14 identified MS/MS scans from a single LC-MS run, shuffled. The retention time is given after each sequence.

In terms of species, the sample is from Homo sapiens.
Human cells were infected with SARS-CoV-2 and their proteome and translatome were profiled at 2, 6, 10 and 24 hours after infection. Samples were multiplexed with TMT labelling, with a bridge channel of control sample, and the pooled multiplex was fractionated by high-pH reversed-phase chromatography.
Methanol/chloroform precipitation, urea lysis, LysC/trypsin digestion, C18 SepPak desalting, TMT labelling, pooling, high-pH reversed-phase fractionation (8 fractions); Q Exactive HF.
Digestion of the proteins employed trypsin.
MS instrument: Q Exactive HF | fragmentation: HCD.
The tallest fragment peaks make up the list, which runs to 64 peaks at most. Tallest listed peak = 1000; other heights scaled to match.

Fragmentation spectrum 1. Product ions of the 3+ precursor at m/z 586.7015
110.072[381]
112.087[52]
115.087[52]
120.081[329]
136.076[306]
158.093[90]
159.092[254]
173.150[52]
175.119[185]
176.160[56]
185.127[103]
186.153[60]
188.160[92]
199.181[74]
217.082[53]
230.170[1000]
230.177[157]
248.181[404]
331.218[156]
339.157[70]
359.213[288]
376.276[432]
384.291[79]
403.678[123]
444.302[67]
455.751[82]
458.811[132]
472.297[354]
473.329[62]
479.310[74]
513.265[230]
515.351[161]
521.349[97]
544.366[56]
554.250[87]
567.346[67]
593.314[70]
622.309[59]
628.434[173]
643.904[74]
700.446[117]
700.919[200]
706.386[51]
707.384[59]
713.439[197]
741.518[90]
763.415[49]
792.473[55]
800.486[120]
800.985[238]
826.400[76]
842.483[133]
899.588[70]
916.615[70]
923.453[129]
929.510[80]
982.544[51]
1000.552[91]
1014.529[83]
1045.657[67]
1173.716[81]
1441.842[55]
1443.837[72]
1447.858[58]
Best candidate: [TMT6plex]-ELLQESALIRK[TMT6plex]
Probability: 99%
Peak annotations:
mz,ion
376.276,y1
916.615,y6
458.811,y6 2+
1045.657,y7
1173.716,y8
643.904,y9 2+
700.446,y10 2+
359.213,b1
472.297,b2
713.439,b4
842.483,b5
929.510,b6
1000.552,b7
515.351,y2-NH3
628.434,y3-NH3
741.518,y4-NH3
899.588,y6-NH3
982.544,b7-H2O
331.218,a1
444.302,a2
112.087,imm(R-NH3)
230.170,tag ion
Elution time: 76.9 minutes

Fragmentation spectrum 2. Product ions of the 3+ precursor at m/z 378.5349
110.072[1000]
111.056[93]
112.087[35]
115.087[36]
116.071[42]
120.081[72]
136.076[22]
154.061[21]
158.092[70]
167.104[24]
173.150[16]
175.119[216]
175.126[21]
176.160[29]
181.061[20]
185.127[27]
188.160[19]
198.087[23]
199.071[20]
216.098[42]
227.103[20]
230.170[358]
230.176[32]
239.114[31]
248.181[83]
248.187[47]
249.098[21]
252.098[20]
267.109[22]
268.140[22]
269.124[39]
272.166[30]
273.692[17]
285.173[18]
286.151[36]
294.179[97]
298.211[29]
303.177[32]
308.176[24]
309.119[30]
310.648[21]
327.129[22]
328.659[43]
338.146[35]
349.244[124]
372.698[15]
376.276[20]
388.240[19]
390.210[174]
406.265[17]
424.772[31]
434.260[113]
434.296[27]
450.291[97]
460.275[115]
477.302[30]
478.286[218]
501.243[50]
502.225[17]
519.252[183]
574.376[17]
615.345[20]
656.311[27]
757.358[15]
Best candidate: [TMT6plex]-FTHESQR
Probability: 99%
Peak annotations:
mz,ion
175.119,y1
303.177,y2
390.210,y3
519.252,y4
656.311,y5
328.659,y5 2+
757.358,y6
478.286,b2
615.345,b3
308.176,b3 2+
372.698,b4 2+
158.092,y1-NH3
286.151,y2-NH3
501.243,y4-H2O
502.225,y4-NH3
460.275,b2-H2O
349.244,a1
450.291,a2
198.087,internal SQ-H2O
216.098,internal SQ
239.114,internal TH
249.098,internal HE-H2O
267.109,internal HE
110.072,imm(H)
112.087,imm(R-NH3)
120.081,imm(F)
230.170,tag ion
Elution time: 10.2 minutes

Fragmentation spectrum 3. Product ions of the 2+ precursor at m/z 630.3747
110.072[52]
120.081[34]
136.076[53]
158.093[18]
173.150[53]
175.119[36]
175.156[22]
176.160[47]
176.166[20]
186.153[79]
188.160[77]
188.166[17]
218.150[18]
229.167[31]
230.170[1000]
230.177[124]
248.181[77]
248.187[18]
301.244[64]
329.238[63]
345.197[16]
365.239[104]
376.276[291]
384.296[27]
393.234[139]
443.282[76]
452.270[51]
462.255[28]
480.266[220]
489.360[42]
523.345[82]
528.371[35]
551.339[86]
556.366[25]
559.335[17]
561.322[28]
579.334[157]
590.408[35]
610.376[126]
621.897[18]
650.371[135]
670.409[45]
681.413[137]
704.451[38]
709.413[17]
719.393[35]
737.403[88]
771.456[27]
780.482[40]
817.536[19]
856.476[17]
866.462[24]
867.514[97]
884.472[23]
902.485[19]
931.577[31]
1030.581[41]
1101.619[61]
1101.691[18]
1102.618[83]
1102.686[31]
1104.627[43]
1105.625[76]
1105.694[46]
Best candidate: [TMT6plex]-YSVASFK[TMT6plex]
Probability: 99%
Peak annotations:
mz,ion
376.276,y1
523.345,y2
610.376,y3
681.413,y4
780.482,y5
867.514,y6
393.234,b1
480.266,b2
579.334,b3
650.371,b4
737.403,b5
884.472,b6
462.255,b2-H2O
561.322,b3-H2O
719.393,b5-H2O
866.462,b6-H2O
365.239,a1
452.270,a2
551.339,a3
709.413,a5
856.476,a6
120.081,imm(F)
136.076,imm(Y)
230.170,tag ion
Elution time: 63.7 minutes

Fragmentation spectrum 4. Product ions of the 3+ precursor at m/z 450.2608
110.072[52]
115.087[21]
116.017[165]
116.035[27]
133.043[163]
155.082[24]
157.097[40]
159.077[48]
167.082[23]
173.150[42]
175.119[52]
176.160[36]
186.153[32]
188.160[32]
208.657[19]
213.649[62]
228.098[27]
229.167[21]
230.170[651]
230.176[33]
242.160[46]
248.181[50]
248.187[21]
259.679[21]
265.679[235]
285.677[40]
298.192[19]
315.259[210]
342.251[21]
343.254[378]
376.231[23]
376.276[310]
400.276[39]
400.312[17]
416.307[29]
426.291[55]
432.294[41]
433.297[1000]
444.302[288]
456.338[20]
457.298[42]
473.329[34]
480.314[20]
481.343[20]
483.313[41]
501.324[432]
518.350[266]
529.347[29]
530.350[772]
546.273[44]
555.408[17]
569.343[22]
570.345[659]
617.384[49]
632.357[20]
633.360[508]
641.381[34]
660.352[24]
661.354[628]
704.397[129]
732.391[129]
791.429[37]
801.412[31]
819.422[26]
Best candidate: [TMT6plex]-ITGC[Carbamidomethyl]ASPGK[TMT6plex]
Probability: 99%
Peak annotations:
mz,ion
376.276,y1
433.297,y2
530.350,y3
265.679,y3 2+
617.384,y4
343.254,b1
444.302,b2
501.324,b3
661.354,b4
732.391,b5
819.422,b6
426.291,b2-H2O
483.313,b3-H2O
801.412,b6-H2O
315.259,a1
416.307,a2
473.329,a3
633.360,a4
704.397,a5
791.429,a6
155.082,internal PG
159.077,internal TG
133.043,imm(C(cam))
230.170,tag ion
Elution time: 31.4 minutes

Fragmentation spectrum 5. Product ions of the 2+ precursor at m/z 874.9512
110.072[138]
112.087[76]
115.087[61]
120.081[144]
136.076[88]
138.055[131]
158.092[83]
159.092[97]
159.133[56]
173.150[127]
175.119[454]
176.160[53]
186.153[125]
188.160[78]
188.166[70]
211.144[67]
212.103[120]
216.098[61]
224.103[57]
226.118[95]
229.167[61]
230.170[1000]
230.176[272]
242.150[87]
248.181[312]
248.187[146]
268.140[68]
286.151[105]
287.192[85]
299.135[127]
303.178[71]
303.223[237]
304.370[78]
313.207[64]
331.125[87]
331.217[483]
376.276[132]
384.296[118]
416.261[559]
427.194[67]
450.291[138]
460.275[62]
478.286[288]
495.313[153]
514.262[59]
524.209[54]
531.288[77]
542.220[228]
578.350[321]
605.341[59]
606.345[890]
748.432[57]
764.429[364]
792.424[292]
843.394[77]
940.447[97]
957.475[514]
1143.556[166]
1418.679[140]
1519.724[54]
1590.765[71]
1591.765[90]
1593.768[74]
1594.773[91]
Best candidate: [TMT6plex]-TFQWPNSQDIQR
Probability: 99%
Peak annotations:
mz,ion
175.119,y1
303.178,y2
416.261,y3
531.288,y4
957.475,y8
1143.556,y9
1418.679,y11
331.217,b1
478.286,b2
606.345,b3
792.424,b4
158.092,y1-NH3
286.151,y2-NH3
514.262,y4-NH3
843.394,y7-NH3
940.447,y8-NH3
460.275,b2-H2O
303.223,a1
450.291,a2
578.350,a3
764.429,a4
212.103,internal PN
216.098,internal SQ
242.150,internal IQ
299.135,internal PNS
331.125,internal SQD
427.194,internal PNSQ
542.220,internal PNSQD
112.087,imm(R-NH3)
120.081,imm(F)
159.092,imm(W)
230.170,tag ion
Elution time: 74.0 minutes

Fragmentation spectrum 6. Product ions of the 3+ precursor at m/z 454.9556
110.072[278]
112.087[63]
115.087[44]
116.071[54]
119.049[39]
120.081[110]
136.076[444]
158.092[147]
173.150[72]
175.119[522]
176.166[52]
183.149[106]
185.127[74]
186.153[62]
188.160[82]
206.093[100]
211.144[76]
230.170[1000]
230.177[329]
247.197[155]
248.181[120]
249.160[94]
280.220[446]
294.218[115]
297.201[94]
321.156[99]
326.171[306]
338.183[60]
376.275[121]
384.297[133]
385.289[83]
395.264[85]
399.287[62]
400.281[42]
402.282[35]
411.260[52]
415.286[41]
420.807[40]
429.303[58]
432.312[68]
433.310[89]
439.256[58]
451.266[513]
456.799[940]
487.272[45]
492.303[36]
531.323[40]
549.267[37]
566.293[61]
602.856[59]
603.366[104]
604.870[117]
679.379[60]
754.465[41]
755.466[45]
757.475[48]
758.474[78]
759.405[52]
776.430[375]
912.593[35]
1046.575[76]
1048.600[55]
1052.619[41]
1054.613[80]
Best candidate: [TMT6plex]-K[TMT6plex]PLDLYR
Probability: 99%
Peak annotations:
mz,ion
175.119,y1
338.183,y2
451.266,y3
566.293,y4
679.379,y5
776.430,y6
294.218,b1 2+
399.287,b3 2+
912.593,b4
456.799,b4 2+
158.092,y1-NH3
321.156,y2-NH3
549.267,y4-NH3
759.405,y6-NH3
326.171,internal PLD
439.256,internal PLDL
112.087,imm(R-NH3)
136.076,imm(Y)
230.170,tag ion
Elution time: 49.7 minutes

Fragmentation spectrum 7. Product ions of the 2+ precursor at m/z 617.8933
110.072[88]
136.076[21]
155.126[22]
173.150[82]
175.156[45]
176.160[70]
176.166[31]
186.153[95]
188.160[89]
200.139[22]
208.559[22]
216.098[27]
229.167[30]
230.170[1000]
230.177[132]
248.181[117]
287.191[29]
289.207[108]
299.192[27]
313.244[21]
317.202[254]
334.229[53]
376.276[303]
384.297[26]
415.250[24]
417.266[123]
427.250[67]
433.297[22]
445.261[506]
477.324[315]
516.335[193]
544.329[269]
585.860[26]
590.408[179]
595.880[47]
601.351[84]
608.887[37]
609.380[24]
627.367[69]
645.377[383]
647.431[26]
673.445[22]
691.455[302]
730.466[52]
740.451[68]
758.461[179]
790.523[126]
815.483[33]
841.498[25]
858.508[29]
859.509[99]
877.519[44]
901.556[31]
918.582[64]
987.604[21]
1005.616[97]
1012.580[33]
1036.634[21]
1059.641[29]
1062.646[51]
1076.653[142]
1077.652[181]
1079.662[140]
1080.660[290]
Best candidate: [TMT6plex]-SQVTLTK[TMT6plex]
Probability: 99%
Peak annotations:
mz,ion
376.276,y1
477.324,y2
590.408,y3
691.455,y4
790.523,y5
918.582,y6
317.202,b1
445.261,b2
544.329,b3
645.377,b4
758.461,b5
859.509,b6
673.445,y4-H2O
901.556,y6-NH3
427.250,b2-H2O
627.367,b4-H2O
740.451,b5-H2O
841.498,b6-H2O
289.207,a1
417.266,a2
516.335,a3
730.466,a5
608.887,prec-H2O 2+
609.380,prec-NH3 2+
230.170,tag ion
Elution time: 39.4 minutes

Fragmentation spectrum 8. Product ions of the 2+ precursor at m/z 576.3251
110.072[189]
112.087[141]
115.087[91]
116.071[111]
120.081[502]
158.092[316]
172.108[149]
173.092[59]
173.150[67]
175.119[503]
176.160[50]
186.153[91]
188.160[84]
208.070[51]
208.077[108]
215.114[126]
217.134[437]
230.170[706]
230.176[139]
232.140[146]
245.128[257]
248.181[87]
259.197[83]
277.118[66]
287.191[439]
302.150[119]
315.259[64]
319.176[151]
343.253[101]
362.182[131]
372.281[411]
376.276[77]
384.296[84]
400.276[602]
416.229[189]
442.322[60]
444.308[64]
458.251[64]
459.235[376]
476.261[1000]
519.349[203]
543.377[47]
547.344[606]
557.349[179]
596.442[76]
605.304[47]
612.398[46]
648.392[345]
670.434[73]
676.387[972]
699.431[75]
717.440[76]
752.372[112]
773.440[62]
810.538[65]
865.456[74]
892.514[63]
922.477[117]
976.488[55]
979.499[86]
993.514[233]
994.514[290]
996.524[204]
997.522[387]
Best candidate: [TMT6plex]-GIFEPFGR
Probability: 99%
Peak annotations:
mz,ion
175.119,y1
232.140,y2
476.261,y4
605.304,y5
752.372,y6
865.456,y7
287.191,b1
400.276,b2
547.344,b3
676.387,b4
773.440,b5
158.092,y1-NH3
215.114,y2-NH3
362.182,y3-NH3
458.251,y4-H2O
459.235,y4-NH3
259.197,a1
372.281,a2
519.349,a3
648.392,a4
217.134,internal PF-CO
245.128,internal PF
277.118,internal FE
302.150,internal PFG
112.087,imm(R-NH3)
120.081,imm(F)
230.170,tag ion
Elution time: 83.4 minutes

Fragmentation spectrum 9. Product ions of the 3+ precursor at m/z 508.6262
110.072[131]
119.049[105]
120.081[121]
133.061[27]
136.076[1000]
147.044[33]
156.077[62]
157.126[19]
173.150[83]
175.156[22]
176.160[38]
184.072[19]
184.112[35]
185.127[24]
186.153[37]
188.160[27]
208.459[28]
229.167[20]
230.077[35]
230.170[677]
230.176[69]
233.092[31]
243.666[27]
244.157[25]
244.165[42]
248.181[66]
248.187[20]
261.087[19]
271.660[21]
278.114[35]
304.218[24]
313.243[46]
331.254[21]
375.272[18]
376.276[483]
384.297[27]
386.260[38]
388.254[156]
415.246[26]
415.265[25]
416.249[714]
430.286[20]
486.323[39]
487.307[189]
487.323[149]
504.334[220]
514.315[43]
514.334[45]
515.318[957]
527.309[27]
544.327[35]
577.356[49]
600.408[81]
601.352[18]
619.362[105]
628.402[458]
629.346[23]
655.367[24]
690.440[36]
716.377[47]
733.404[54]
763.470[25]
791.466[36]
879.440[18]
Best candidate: [TMT6plex]-WVIYNDQK[TMT6plex]
Probability: 99%
Peak annotations:
mz,ion
376.276,y1
504.334,y2
619.362,y3
733.404,y4
416.249,b1
515.318,b2
628.402,b3
791.466,b4
486.323,y2-H2O
487.307,y2-NH3
244.157,y2-NH3 2+
601.352,y3-H2O
716.377,y4-NH3
879.440,y5-NH3
388.254,a1
487.323,a2
600.408,a3
763.470,a4
230.077,internal ND
278.114,internal YN
136.076,imm(Y)
230.170,tag ion
Elution time: 76.1 minutes

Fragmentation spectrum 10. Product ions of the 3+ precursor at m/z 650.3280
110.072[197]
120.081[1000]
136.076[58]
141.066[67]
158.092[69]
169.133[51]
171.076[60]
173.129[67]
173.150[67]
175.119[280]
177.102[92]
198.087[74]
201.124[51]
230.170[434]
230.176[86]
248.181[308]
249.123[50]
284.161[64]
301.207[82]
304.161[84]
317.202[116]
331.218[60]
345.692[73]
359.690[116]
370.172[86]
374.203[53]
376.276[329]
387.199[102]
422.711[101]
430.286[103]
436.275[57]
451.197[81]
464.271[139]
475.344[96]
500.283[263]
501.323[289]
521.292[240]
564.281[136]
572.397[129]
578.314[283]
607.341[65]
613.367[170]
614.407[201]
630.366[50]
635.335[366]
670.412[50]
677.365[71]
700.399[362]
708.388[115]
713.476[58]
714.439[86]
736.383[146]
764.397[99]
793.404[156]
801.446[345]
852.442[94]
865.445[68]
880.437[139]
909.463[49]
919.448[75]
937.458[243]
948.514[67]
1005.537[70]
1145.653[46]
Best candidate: [TMT6plex]-SFGGGTGSGFTSLLM[Oxidation]ER
Probability: 99%
Peak annotations:
mz,ion
175.119,y1
304.161,y2
451.197,y3
564.281,y4
677.365,y5
764.397,y6
865.445,y7
317.202,b1
464.271,b2
521.292,b3
578.314,b4
635.335,b5
736.383,b6
793.404,b7
880.437,b8
937.458,b9
158.092,y1-NH3
387.199,y3-CH4SO
500.283,y4-CH4SO
613.367,y5-CH4SO
700.399,y6-CH4SO
801.446,y7-CH4SO
948.514,y8-CH4SO
1005.537,y9-CH4SO
919.448,b9-H2O
436.275,a2
607.341,a5
708.388,a6
852.442,a8
909.463,a9
173.129,internal SL-CO
201.124,internal SL
249.123,internal FT
120.081,imm(F)
230.170,tag ion
Elution time: 98.4 minutes

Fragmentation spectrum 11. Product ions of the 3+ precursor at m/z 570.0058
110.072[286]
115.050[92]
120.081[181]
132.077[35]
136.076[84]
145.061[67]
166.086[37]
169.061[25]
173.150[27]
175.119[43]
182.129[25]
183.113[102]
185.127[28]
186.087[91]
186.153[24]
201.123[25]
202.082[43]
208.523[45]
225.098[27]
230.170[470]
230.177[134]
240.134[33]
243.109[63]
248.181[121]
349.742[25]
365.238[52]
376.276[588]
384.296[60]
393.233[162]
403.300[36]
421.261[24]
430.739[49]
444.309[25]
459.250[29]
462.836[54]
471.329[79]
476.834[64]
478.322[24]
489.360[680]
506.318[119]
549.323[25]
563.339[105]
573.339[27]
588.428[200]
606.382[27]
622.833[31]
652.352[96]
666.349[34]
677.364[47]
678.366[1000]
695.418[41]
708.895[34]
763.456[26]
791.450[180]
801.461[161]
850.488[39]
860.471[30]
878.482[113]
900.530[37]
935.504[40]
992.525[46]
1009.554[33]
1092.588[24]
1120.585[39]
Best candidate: [TMT6plex]-YLGDLSGGQVLK[TMT6plex]
Probability: 99%
Peak annotations:
mz,ion
376.276,y1
489.360,y2
588.428,y3
573.339,y9 2+
393.233,b1
506.318,b2
563.339,b3
678.366,b4
791.450,b5
878.482,b6
935.504,b7
992.525,b8
1120.585,b9
900.530,y7-NH3
860.471,b6-H2O
365.238,a1
478.322,a2
763.456,a5
850.488,a6
1092.588,a9
115.050,internal GG
145.061,internal SG
183.113,internal LS-H2O
186.087,internal GQ
201.123,internal LS
202.082,internal SGG
243.109,internal GGQ
136.076,imm(Y)
230.170,tag ion
Elution time: 90.5 minutes

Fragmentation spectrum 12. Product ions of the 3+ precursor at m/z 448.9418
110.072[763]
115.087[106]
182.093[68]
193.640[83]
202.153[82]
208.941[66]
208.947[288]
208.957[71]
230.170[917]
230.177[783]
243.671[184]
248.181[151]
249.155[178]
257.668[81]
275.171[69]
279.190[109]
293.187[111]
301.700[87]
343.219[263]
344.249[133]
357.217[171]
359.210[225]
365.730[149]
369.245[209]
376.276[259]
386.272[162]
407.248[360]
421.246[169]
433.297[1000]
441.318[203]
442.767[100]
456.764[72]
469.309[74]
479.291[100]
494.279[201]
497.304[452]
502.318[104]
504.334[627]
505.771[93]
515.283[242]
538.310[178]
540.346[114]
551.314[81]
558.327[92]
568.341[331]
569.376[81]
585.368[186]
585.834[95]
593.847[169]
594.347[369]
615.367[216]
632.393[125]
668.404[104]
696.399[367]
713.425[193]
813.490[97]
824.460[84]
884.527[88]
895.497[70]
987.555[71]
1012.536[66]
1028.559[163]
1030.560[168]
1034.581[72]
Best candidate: [TMT6plex]-RQAQQAGK[TMT6plex]
Probability: 99%
Peak annotations:
mz,ion
376.276,y1
433.297,y2
504.334,y3
632.393,y4
386.272,b1
193.640,b1 2+
257.668,b2 2+
585.368,b3
293.187,b3 2+
713.425,b4
357.217,b4 2+
421.246,b5 2+
456.764,b6 2+
615.367,y4-NH3
497.304,b2-NH3
249.155,b2-NH3 2+
568.341,b3-NH3
696.399,b4-NH3
824.460,b5-NH3
895.497,b6-NH3
230.170,tag ion
Elution time: 9.2 minutes

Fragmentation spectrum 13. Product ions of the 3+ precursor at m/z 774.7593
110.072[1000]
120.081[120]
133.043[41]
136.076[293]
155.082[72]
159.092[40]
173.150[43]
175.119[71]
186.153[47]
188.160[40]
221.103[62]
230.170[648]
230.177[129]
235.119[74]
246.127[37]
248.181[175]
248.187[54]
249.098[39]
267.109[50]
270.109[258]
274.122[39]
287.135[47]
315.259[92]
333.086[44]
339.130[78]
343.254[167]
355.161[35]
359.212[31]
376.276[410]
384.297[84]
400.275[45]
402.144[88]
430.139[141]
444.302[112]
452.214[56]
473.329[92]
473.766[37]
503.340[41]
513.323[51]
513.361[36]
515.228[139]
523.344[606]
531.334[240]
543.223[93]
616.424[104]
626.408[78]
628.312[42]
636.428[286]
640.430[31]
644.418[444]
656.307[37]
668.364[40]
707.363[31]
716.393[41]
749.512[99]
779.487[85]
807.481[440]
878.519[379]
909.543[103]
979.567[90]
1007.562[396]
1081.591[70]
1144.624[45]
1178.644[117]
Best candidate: [TMT6plex]-LTSLYAEHPGDC[Carbamidomethyl]LIFK[TMT6plex]
Probability: 99%
Peak annotations:
mz,ion
376.276,y1
523.344,y2
636.428,y3
749.512,y4
909.543,y5
1081.591,y7
1178.644,y8
343.254,b1
444.302,b2
531.334,b3
644.418,b4
807.481,b5
878.519,b6
1007.562,b7
1144.624,b8
707.363,b11 2+
513.323,b3-H2O
626.408,b4-H2O
315.259,a1
503.340,a3
616.424,a4
779.487,a5
979.567,a7
155.082,internal PG
235.119,internal HP
246.127,internal C[Carbamidomethyl]L-CO
249.098,internal EH-H2O
267.109,internal EH
270.109,internal PGD
274.122,internal C[Carbamidomethyl]L
333.086,internal GDC[Carbamidomethyl]
430.139,internal PGDC[Carbamidomethyl]
543.223,internal PGDC[Carbamidomethyl]L
656.307,internal PGDC[Carbamidomethyl]LI
110.072,imm(H)
120.081,imm(F)
133.043,imm(C(cam))
136.076,imm(Y)
230.170,tag ion
Elution time: 107.4 minutes

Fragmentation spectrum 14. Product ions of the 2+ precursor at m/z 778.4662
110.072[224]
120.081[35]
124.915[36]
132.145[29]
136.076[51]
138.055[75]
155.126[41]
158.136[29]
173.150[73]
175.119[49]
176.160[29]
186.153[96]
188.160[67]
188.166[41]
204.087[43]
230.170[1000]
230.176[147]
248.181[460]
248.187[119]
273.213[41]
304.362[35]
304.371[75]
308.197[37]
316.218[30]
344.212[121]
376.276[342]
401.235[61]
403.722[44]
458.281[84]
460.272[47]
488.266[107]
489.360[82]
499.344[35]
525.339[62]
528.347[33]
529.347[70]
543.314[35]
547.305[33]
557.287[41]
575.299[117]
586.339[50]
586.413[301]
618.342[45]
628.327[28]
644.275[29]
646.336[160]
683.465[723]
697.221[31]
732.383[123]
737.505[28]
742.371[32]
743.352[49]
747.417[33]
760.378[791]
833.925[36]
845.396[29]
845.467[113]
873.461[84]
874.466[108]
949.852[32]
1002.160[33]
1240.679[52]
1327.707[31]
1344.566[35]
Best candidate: [TMT6plex]-NGSSANIPPLK[TMT6plex]
Probability: 99%
Peak annotations:
mz,ion
376.276,y1
489.360,y2
586.413,y3
683.465,y4
344.212,b1
401.235,b2
488.266,b3
575.299,b4
646.336,b5
760.378,b6
873.461,b7
557.287,b4-H2O
628.327,b5-H2O
742.371,b6-H2O
743.352,b6-NH3
316.218,a1
460.272,a3
547.305,a4
618.342,a5
732.383,a6
845.467,a7
308.197,internal IPP
230.170,tag ion
Elution time: 55.4 minutes